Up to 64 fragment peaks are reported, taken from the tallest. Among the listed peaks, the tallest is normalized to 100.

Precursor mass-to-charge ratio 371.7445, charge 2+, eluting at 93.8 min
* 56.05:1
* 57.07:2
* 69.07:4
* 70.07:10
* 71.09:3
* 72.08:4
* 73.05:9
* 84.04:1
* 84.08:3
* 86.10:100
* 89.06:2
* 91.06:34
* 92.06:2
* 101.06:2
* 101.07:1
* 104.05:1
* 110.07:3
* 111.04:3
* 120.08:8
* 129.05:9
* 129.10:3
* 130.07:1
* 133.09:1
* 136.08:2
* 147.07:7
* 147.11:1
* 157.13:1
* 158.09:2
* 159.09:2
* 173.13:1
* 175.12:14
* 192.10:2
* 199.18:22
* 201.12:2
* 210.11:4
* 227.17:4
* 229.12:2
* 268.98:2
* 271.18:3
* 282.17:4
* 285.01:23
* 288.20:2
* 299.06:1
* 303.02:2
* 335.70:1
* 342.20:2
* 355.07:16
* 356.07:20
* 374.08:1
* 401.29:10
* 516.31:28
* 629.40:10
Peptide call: LLQAVAK (unlikely, 25%); or ILQAVAK (unlikely, 25%); or LLLQAGK (unlikely, 20%)
Annotated peaks for the first candidate: 147.11 is y1, 516.31 is y5, 629.40 is y6, 227.17 is b2, 129.10 is y1-H2O, 201.12 is y2-NH3, 199.18 is a2, 72.08 is imm. V, 84.04 is imm. Q-NH3, 84.08 is imm. K-NH3, 86.10 is imm. L/I, 101.07 is imm. Q

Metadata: Species listed for the study: Homo sapiens and Mus musculus. Digested with trypsin. The instrument in this experiment was Q Exactive.